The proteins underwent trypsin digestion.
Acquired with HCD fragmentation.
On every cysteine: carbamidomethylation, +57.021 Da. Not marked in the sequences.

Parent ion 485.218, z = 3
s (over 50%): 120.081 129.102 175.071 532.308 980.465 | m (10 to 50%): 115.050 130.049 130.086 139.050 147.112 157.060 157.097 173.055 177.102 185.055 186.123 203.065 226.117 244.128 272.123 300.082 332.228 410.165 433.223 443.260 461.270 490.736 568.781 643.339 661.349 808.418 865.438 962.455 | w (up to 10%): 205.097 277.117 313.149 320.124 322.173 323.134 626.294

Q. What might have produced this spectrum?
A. DSDGVDGFEAEGKK, 99%

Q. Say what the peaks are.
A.
120.081,Imm-F
129.102,y1-H2O
130.086,y1-NH3
147.112,y1
157.097,internal-GV
173.055,internal-DG
175.071,a2
177.102,internal-GF-CO
185.055,b2-H2O
186.123,internal-GK
203.065,b2
205.097,internal-GF
272.123,internal-DGV
277.117,internal-FE
300.082,b3-H2O
320.124,internal-DGF
322.173,y6-H2O++
332.228,y3
433.223,y8++
443.260,y4-H2O
461.270,y4
490.736,y9++
532.308,y5
568.781,y11++
626.294,y12++
643.339,y6-H2O
661.349,y6
808.418,y7
865.438,y8
962.455,y9-H2O
980.465,y9

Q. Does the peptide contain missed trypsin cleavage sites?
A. Yes: after K13 (1 in all).